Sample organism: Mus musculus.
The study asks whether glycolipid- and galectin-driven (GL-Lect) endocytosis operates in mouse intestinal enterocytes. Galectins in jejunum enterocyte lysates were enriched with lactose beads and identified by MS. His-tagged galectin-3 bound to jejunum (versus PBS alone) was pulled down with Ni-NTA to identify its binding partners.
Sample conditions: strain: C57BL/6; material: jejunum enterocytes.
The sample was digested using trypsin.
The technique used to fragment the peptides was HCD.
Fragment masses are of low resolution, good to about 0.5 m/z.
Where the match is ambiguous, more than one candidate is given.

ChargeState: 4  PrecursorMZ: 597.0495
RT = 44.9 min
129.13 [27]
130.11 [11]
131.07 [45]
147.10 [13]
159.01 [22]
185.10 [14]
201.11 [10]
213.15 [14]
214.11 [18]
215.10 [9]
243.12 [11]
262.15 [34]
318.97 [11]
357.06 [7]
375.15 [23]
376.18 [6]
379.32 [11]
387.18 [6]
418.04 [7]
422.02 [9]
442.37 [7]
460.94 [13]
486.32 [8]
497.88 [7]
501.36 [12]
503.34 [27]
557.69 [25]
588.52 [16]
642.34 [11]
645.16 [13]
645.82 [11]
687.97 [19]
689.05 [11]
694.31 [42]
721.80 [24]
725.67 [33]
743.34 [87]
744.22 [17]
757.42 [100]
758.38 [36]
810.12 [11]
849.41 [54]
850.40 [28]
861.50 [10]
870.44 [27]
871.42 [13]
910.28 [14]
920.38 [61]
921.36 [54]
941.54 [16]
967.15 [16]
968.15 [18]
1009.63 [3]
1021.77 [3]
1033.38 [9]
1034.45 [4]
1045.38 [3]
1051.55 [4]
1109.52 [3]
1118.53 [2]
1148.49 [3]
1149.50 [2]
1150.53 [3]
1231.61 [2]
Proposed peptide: SAFM[+15.9949]NSLNKEEKESWSLLQK (99%)
Mods: oxidation on M4 | Formula: C104H165N27O35S | Theoretical neutral mass: 2384.1682 Da | Error: +0.3 ppm | Matched intensity: 38% | Cleavages seen: 11 of 19 | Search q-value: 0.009 | Protein's organism: Mus musculus
Fragment assignments: y1 +K 147.10 | y4 +LLQ 501.36 | y5 +S 588.52 | y7 +SW 861.50 | y9 +KE 1118.53 | y13^2+ 810.12 | y15^2+ +SL 910.28 | y16^2+ +N 967.15 | y16^3+ 645.16 | y17^3+ +M[+15.9949] 694.31 | y18^3+ +F 743.34 | b9 1009.63 | y1-H2O 129.13 | y6-NH3 757.42 | a2 131.07 | y6-NH3 iso1 758.38